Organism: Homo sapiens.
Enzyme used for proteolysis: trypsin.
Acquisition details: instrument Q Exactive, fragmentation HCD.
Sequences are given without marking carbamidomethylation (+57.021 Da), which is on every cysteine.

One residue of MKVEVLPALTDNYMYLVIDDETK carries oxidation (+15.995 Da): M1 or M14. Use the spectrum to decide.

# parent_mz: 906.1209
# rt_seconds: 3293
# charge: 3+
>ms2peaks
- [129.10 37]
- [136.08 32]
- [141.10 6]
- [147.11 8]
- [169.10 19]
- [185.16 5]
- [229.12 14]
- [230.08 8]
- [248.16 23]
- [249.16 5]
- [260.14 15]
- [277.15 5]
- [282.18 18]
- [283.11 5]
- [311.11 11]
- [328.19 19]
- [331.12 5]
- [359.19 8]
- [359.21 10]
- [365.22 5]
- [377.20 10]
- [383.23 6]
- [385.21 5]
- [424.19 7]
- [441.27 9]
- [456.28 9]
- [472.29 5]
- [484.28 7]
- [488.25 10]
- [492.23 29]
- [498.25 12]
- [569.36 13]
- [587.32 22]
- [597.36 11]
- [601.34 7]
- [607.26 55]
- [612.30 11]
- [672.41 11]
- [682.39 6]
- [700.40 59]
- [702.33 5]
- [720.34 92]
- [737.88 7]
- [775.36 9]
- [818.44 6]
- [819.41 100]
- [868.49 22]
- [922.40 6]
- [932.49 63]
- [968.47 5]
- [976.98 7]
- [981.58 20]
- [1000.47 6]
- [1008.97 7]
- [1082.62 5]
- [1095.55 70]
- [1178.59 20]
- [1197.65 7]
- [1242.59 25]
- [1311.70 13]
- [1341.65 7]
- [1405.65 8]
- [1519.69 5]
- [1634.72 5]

With the modification at M14, the peptide reads MKVEVLPALTDNYM(ox)YLVIDDETK. Placement on M14 fits b6 at 700.40, b8 at 868.49 and y10 at 1242.59; placement on M1 does not.

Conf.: 0.99
Annotated peaks:
y1	147.11
y2	248.16
y3	377.20
y4	492.23
y5	607.26
y6	720.34
y7	819.41
y8	932.49
y9	1095.55
y10	1242.59
y11	1405.65
y12	1519.69
y13	1634.72
y17^2	1008.97
b2	260.14
b3	359.21
b4	488.25
b5	587.32
b6	700.40
b8	868.49
b9	981.58
b10	1082.62
b11	1197.65
b12	1311.70
b13^2	737.88
y1-18	129.10
y3-18	359.19
y6-18	702.33
y10-64	1178.59
y11-64	1341.65
y17-64^2	976.98
y17-17^2	1000.47
b6-18	682.39
a6	672.41
int PA-28	141.10
int PA	169.10
int VE	229.12
int YL-28	249.16
int YL	277.15
int LPA	282.18
int YM(ox)-28	283.11
int YM(ox)	311.11
int VEV	328.19
int TDN	331.12
int PALT	383.23
int M(ox)YL	424.19
int VEVL	441.27
int KVEV	456.28
int PALTD	498.25
int PALTDN	612.30
immonium Y	136.08